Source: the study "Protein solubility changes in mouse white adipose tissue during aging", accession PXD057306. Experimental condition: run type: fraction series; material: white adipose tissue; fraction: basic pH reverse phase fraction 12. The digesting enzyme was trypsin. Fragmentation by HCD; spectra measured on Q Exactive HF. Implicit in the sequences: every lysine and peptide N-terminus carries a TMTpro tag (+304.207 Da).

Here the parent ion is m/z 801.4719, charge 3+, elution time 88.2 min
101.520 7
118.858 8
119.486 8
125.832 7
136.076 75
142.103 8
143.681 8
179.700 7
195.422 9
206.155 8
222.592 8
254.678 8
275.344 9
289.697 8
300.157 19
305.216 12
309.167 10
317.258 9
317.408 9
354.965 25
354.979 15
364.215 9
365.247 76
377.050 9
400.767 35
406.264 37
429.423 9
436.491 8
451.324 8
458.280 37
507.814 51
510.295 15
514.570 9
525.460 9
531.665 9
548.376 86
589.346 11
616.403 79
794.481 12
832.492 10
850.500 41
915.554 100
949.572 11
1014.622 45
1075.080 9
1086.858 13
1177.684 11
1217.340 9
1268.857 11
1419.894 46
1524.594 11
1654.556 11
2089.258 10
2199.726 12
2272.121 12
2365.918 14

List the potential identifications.
TPLIADVYYIVGGTSPK
Match confidence: 0.99

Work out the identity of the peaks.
{"136.076": "Y immonium", "300.157": "internal-IAD", "305.216": "intact tag", "406.264": "b(1)", "451.324": "y(1)", "510.295": "internal-PLIAD", "548.376": "y(2)", "616.403": "b(3)", "832.492": "y(6)-H2O", "850.500": "y(6)", "915.554": "b(6)", "949.572": "y(7)", "1014.622": "b(7)", "1177.684": "b(8)"}

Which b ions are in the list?
b1, b3, b6, b7 and b8.